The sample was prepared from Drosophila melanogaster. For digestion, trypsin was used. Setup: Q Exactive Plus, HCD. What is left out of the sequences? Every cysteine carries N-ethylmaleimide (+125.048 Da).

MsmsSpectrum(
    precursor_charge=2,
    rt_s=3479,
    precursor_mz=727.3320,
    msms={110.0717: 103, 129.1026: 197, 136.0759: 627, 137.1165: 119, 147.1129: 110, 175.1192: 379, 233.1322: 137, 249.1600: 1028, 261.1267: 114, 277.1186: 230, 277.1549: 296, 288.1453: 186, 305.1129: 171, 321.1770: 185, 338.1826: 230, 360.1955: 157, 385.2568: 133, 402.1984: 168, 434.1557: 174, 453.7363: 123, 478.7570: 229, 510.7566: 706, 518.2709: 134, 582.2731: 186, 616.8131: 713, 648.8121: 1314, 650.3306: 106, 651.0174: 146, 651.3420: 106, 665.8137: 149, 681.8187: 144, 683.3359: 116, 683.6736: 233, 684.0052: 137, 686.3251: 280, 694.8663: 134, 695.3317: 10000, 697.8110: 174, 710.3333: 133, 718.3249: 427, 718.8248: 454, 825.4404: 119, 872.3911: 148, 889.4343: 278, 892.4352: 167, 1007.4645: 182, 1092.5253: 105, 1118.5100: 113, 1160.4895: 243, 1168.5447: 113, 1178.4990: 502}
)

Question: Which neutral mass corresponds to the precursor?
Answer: 1452.649 Da; that is (m/z − 1.00728) times 2.

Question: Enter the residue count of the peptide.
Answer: 11 amino acid residues.

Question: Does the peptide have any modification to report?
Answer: Yes, this peptide carries acetylation on the N-terminus and oxidation on M9.

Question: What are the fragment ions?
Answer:
y1 175.1192
y2 338.1826
y4 582.2731
y7++ 453.7363
y8++ 510.7566
y10++ 648.8121
b2 305.1129
b3 434.1557
b7 872.3911
y4-CH4SO 518.2709
y7-NH3 889.4343
y8-CH4SO++ 478.7570
y10-CH4SO++ 616.8131
a2 277.1186
p-CH4SO++ 695.3317
p-H2O++ 718.3249
p-NH3++ 718.8248
immonium Y 136.0759

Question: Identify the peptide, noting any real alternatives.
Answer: [Acetyl]-DFENPARPM[Oxidation]YR
Confidence in the match: highly likely, 90%
Could also be: none close

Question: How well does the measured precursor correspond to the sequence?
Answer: Using the theoretical m/z of 727.3301, one obtains an error of +2.6 ppm.

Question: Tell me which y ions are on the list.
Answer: y1, y2, y4, y7, y8 and y10.

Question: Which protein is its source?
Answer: Protein ROP (Rop, Q07327), residues 101 to 111.

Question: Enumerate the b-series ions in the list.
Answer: b2, b3 and b7.